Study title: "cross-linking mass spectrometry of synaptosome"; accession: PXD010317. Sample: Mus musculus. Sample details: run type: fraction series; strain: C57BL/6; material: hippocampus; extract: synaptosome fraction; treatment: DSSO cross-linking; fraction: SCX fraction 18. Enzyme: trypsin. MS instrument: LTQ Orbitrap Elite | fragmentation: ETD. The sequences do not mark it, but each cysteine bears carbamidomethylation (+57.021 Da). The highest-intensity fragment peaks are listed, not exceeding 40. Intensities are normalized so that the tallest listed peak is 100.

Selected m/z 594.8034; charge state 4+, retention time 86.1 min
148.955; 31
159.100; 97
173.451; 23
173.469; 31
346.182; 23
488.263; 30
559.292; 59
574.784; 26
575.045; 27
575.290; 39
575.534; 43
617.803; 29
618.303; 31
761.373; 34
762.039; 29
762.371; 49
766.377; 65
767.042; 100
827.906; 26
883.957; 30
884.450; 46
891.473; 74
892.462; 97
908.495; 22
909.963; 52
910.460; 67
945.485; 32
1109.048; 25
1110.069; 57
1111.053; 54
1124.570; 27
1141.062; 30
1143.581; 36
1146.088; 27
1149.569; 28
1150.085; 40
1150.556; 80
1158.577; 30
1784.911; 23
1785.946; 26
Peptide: AEQELRVAQTEFDRQAEVTR (confidence 0.60) / none of these (confidence 0.40)
Observed mass: 2375.184 Da
Assignments:
- z1, 159.100
- z4, 488.263
- z5, 559.292
- z10^2+, 617.803
- z10^2+ M+1, 618.303
- c15^2+, 909.963
- c15^2+ M+1, 910.460
- c16^2+, 945.485
- c19^2+, 1110.069